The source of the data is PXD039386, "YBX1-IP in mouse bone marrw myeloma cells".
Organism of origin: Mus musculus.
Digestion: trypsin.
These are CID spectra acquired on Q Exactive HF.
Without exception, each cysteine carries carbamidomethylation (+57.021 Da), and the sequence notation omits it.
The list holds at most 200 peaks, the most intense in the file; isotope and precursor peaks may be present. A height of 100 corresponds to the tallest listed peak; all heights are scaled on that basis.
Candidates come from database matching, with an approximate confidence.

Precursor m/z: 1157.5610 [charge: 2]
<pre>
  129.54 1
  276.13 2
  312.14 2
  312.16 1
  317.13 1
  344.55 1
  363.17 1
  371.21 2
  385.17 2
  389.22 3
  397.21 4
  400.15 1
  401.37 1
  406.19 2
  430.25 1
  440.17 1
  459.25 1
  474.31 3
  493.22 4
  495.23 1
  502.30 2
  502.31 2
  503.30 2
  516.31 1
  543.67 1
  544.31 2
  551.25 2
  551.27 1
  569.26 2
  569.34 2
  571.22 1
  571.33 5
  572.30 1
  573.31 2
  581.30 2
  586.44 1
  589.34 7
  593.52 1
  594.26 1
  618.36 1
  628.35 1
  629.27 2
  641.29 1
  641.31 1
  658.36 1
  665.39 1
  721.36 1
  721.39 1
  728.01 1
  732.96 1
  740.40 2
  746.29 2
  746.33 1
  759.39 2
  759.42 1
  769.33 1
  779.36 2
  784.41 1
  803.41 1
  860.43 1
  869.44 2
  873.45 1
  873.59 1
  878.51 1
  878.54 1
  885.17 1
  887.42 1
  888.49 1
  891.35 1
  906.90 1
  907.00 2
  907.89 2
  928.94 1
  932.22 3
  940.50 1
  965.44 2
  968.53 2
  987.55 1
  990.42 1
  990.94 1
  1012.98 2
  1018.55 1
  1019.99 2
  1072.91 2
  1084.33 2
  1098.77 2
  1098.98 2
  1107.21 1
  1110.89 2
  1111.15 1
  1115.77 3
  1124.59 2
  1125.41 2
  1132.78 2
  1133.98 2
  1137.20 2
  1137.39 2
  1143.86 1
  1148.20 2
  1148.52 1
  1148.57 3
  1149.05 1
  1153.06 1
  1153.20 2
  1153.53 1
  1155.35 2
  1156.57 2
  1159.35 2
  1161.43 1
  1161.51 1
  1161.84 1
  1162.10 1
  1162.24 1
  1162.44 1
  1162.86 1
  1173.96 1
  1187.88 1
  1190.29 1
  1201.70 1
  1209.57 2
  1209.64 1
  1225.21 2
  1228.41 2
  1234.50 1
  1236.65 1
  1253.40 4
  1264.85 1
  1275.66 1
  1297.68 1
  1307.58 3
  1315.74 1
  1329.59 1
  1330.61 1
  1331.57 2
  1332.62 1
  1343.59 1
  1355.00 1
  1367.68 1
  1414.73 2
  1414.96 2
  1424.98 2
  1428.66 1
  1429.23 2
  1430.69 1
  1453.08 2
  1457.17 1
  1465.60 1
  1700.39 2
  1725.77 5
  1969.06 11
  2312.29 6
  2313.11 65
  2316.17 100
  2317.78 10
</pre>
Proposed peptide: QFLLSPAEVPNWYEFSACR
Certainty: 90%
Alternative assignments: none
PTMs: only the fixed ones | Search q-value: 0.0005 | Precursor neutral mass: 2313.107 Da
Identified fragments: b5 at 589.34; y14 at 1725.77; b5-H2O at 571.33; y4 at 493.22; b3 at 389.22; a4 at 474.31; b4 at 502.30; y3 at 406.19; b3-H2O at 371.21; y17(2+) at 1019.99; b8-NH3 at 869.44; b2 at 276.13; b7-NH3 at 740.40; b4 13C at 503.30; y15(2+) at 906.90; b5-NH3 at 572.30; y6 at 769.33; parent-NH3(2+) at 1149.05; y11 at 1428.66